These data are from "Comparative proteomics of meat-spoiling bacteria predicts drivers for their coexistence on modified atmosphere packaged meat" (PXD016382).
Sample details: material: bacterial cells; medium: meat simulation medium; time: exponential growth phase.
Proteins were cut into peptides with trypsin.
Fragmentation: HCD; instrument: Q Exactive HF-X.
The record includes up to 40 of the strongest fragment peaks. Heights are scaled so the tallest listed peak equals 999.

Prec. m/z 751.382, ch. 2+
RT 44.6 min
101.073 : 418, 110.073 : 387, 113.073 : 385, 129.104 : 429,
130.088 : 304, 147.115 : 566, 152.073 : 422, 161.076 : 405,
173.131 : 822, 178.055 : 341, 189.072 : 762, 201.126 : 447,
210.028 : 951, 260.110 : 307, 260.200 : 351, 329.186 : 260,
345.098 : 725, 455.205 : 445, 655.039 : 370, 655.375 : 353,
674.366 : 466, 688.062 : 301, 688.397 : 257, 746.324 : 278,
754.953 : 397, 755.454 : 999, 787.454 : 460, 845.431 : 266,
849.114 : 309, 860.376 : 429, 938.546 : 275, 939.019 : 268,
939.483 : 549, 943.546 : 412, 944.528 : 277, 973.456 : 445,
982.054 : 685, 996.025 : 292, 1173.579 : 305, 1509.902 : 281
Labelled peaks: [(101.073, "imm Q"), (110.073, "imm H"), (173.131, "a2"), (201.126, "b2"), (329.186, "b3"), (455.205, "y5"), (746.324, "y7"), (860.376, "y8"), (973.456, "y9"), (1173.579, "y11")]
Interpretation: TVQSLLNYQGAGHN [90%]
Modifications: none; Formula: C64H100N20O22; Intensity explained: 24%; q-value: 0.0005; Protein's organism: Leuconostoc gelidum; Neutral mass: 1500.749 Da; Peptide ends: one end was not made by the enzyme; Order taken from the database: T1-V2, S4-L5, Y8-Q9, G10-N14